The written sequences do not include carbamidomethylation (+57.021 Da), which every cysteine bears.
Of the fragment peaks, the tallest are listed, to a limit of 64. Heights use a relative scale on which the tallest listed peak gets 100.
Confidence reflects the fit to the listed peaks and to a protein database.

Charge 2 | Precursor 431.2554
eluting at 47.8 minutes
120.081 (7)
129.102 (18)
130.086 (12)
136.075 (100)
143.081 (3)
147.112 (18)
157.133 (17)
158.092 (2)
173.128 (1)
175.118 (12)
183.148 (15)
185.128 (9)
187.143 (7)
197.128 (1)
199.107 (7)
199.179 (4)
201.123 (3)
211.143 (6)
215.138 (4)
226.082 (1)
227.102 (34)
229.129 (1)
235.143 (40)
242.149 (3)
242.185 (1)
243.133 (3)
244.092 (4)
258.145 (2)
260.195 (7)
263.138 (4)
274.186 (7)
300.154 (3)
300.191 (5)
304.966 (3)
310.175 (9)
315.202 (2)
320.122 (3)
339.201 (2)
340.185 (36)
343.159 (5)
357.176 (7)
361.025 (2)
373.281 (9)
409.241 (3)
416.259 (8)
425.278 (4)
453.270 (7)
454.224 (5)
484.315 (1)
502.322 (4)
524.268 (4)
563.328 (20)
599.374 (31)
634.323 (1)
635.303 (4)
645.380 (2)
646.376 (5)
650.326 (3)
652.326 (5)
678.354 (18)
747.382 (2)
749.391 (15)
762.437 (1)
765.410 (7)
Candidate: VYPELLK
Estimated probability: 0.99
Could also be: n/a
Modified residues: none | Precursor error: -5.2 ppm | Intensity explained: 50% | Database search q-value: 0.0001 | Neutral mass: 860.496 Da
Matched peaks: 129.10 [y1-H2O], 130.09 [y1-NH3], 136.08 [Imm-Y], 147.11 [y1], 235.14 [a2], 242.19 [y2-H2O], 260.20 [y2], 263.14 [b2], 300.19 [y5^2+], 340.19 [int(PEL)], 373.28 [y3], 453.27 [int(PELL)], 484.32 [y4-H2O], 502.32 [y4], 599.37 [y5], 762.44 [y6]

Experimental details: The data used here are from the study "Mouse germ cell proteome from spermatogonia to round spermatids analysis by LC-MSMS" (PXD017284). The sample derives from Mus musculus. Experimental condition: material: male germ cells; fraction: fraction 3. The digesting enzyme was trypsin. Instrument = Q Exactive HF; fragmentation = HCD.